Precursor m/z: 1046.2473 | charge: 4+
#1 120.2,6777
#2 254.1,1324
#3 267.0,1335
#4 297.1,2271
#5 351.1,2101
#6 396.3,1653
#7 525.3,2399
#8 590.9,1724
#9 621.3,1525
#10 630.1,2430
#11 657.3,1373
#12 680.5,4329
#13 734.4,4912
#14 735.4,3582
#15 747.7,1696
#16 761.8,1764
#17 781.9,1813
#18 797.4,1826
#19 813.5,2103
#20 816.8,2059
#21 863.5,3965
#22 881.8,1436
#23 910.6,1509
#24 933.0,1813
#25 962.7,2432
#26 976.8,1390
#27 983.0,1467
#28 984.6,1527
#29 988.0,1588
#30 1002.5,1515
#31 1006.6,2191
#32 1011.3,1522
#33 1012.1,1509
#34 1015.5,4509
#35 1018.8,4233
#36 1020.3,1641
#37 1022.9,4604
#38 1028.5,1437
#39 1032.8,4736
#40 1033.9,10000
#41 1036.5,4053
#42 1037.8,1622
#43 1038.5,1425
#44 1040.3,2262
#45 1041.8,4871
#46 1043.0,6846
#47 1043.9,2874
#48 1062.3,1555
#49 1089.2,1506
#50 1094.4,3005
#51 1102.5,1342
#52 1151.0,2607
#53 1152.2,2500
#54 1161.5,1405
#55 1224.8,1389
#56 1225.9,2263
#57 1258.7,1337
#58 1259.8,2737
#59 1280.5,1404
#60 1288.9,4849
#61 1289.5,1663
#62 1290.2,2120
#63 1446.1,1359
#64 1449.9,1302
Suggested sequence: HPQVWVLTDDMYEHLTYGDFEFVTPAQVEPGLYER [90%]
Modifications: none; Monoisotopic mass: 4180.9517 Da; Precursor mass error: +2.0 ppm; Matched intensity: 30%; Bond coverage: 10 of 34; Neutral mass: 4180.960 Da
Peak annotations: 120.2: imm F, 734.4: y6, 1041.8: parent-H2O^4+, 1288.9: b21^2+, 680.5: y12^2+, 1018.8: y18-H2O^2+, 1036.5: y26^3+, 863.5: y7, 962.7: y8, 630.1: y11^2+, 933.0: b15^2+, 1161.5: y10, 1224.8: b20^2+, 1258.7: y11

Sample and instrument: Sample origin: Methylorubrum extorquens PA1. Recorded for this sample: strain: PA1; material: bacterial cells; setting: in planta (Arabidopsis thaliana phyllosphere). Protein cleavage by trypsin. Instrument: Orbitrap Fusion (fragmentation by HCD). Fragment tolerance: 0.5 m/z.